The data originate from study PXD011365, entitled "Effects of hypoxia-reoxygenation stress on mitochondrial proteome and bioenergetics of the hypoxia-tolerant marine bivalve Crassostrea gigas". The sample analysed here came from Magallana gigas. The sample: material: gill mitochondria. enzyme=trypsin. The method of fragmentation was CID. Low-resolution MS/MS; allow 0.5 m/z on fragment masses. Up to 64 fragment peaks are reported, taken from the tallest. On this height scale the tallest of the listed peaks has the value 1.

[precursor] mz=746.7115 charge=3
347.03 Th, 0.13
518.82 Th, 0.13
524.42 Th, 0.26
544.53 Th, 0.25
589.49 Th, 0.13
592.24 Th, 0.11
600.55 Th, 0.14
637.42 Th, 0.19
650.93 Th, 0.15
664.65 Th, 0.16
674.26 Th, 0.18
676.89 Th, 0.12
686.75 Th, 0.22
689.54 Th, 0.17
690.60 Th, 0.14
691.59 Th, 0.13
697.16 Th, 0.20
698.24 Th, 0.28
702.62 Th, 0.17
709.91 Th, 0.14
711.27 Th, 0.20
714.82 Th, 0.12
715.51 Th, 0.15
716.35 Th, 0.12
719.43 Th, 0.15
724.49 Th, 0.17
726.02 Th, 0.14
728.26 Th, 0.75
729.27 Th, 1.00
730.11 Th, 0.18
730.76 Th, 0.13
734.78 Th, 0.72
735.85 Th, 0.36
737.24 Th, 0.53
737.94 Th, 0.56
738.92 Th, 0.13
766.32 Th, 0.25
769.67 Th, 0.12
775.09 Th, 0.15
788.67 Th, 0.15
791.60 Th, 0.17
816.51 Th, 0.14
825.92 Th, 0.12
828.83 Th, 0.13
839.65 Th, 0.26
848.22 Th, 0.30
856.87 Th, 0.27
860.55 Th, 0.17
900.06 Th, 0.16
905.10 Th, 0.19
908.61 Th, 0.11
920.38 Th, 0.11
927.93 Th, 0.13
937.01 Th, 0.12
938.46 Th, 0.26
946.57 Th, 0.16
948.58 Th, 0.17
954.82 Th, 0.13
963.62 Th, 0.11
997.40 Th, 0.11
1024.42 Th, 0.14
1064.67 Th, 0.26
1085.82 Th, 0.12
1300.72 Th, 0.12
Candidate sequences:
1. LINANPYGN[+0.9840]GTAIFTTNGATAR - fair
2. LIN[+0.9840]ANPYGNGTAIFTTNGATAR - speculative
Same sequence; the site is what is uncertain.
Fragment assignments (first sequence): {"y3": 347.03, "y6": 589.49, "b13^2": 650.93, "y14^2": 698.24, "b14-18^2": 715.51, "b14^2": 724.49, "b15^2": 775.09, "b16-18^2": 816.51, "y17^2": 856.87, "y9": 938.46, "b19^2": 946.57, "b13": 1300.72}